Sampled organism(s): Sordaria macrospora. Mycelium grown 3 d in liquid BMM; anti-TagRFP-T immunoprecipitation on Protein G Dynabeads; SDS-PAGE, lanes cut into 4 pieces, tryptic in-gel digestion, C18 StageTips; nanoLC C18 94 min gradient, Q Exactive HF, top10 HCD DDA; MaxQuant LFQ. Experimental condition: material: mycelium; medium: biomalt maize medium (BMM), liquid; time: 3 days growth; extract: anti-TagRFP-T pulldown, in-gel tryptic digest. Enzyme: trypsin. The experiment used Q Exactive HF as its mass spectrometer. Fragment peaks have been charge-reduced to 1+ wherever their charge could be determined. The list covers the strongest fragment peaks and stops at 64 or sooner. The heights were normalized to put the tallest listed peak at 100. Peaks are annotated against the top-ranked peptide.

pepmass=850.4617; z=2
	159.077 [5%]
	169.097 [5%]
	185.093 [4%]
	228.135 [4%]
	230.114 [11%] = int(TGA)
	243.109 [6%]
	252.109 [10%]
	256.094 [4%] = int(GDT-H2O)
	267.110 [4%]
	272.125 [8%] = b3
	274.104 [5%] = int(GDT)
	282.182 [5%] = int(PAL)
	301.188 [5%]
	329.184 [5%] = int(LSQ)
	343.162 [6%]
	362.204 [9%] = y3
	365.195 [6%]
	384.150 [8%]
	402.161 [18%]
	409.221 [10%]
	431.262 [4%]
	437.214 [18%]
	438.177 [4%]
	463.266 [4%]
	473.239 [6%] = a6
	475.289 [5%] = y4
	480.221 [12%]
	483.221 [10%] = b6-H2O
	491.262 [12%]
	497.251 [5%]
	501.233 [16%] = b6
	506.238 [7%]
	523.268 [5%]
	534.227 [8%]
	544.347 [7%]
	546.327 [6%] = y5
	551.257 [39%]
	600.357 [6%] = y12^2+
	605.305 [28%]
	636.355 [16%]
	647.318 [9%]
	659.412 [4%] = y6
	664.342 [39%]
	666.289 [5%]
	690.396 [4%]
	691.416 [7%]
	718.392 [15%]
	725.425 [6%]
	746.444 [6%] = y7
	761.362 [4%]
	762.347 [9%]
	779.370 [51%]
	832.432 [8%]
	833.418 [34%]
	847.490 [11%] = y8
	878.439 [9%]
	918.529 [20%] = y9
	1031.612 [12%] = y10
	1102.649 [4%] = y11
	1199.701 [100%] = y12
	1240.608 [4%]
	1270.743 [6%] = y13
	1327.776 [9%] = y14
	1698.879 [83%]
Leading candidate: VGDTGAPALATSLALSQK
Probability correct: 99%
Molecular formula: C73H126N20O26
Monoisotopic mass: 1698.9152 Da
Precursor error: -3.7 ppm
Intensity explained: 33%
Bonds covered: 13 of 17
Species: Sordaria macrospora
Observed mass: 1698.909 Da
Residues the ladder does not order: V1-D3, S16-K18